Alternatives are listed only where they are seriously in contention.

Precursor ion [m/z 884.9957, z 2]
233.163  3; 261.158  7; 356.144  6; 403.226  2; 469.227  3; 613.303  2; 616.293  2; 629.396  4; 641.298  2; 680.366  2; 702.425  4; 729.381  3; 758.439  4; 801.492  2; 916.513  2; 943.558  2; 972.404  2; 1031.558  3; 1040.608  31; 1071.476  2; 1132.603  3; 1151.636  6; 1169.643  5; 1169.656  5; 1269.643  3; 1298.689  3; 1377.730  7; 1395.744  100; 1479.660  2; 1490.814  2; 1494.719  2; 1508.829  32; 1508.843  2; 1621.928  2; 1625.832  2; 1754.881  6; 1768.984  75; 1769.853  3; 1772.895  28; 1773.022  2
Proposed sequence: FLLPEEPGKELIVER
Est. probability: 0.99
Modified residues: none; Precursor error: -0.1 ppm; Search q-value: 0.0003; Source protein: Equatorin (Eqtn, Q9D9V2); Measured neutral mass: 1767.977 Da
Fragment ions:
  1395.744 y12
  1768.984 precursor
  1508.829 y13
  1040.608 y9
  261.158 b2
  1377.730 y12-H2O
  1151.636 y10-H2O
  356.144 int PEE
  1169.656 y10
  758.439 y6
  629.396 y5
  233.163 a2
  1298.689 y11
  469.227 int LPEE
  729.381 b6
  943.558 y8
  1621.928 y14
  1490.814 y13-H2O
  403.226 y3

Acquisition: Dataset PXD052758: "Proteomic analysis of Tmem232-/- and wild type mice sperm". Organism: Mus musculus. Sample conditions: material: sperm from caudal epididymis; time: 8 weeks old; multiplexed genotypes: Tmem232 knockout and wild type. Digestion was done with trypsin. Analysis was carried out on timsTOF Pro. Note that fragments of known charge are reported as if singly charged.